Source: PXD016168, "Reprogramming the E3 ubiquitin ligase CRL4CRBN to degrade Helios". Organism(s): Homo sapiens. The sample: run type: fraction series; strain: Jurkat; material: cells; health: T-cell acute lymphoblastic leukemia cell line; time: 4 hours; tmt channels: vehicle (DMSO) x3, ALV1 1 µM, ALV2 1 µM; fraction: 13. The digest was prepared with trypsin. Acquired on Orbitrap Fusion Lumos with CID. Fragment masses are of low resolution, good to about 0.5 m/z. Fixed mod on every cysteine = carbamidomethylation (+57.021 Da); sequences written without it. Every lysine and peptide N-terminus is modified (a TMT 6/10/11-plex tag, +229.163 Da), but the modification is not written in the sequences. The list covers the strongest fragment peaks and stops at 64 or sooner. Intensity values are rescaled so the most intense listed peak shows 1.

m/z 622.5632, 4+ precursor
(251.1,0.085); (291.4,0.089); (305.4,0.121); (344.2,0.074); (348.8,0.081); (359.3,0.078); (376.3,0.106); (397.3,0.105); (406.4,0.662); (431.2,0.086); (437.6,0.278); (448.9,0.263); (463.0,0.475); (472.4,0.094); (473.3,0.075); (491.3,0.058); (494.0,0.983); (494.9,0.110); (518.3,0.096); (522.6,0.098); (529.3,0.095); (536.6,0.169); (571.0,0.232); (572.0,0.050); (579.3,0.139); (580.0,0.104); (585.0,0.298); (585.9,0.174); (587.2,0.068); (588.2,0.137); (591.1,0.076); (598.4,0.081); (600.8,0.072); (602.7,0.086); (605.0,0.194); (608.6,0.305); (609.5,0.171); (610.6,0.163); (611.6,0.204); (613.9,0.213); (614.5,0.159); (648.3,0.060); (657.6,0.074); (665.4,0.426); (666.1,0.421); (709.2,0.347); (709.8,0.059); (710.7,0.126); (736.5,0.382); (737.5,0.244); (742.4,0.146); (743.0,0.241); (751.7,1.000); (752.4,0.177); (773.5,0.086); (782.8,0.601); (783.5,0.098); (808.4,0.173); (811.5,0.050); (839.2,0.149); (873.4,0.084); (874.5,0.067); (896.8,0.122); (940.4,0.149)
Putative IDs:
1) EIHSDIFSPMDIHAFSQQR | near certain
PTMs: only the fixed ones
Calculated mass: 2486.2215 Da
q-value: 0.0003
Protein match: Low-density lipoprotein receptor-related protein 6 (LRP6, O75581)
Precursor neutral mass: 2486.224 Da
Order not shown by the fragments: P9-D11, Q17-R19
Peak assignments: 431.2 = y3; 518.3 = y4; 665.4 = y5; 736.5 = y6; 873.4 = y7; 494.0 = y8++; 709.2 = y12++; 782.8 = y13++; 839.2 = y14++; 896.8 = y15++; 940.4 = y16++; 710.7 = y18+++; 359.3 = b1; 472.4 = b2; 305.4 = b3++; 348.8 = b4++; 811.5 = b5; 406.4 = b5++; 463.0 = b6++; 536.6 = b7++; 580.0 = b8++; 751.7 = b11++; 608.6 = b14+++; 648.3 = y5-NH3